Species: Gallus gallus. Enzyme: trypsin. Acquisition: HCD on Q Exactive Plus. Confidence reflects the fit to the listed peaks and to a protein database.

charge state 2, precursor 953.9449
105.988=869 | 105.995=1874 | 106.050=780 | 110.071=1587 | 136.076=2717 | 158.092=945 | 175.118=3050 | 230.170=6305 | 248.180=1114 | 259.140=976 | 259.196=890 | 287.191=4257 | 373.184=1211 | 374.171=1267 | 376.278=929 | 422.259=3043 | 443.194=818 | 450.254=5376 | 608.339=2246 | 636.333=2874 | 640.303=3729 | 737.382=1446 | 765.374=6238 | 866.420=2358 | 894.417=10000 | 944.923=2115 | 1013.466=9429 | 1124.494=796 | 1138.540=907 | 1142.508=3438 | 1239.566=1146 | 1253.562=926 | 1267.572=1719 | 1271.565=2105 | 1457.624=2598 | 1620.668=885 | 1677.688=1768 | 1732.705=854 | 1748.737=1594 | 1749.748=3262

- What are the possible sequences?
  (tmt)-GYWEEPFESYNTR (confident, 99%)

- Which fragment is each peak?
  immonium Y 136.076
y1-NH3 158.092
y1 175.118
whole tag 230.170
y2-NH3 259.140
a1 259.196
b1 287.191
y3-NH3 373.184
internal EPF 374.171
a2 422.259
b2 450.254
a3 608.339
b3 636.333
y5 640.303
a4 737.382
b4 765.374
a5 866.420
b5 894.417
y8 1013.466
y9-H2O 1124.494
b7 1138.540
y9 1142.508
b8 1267.572
y11 1457.624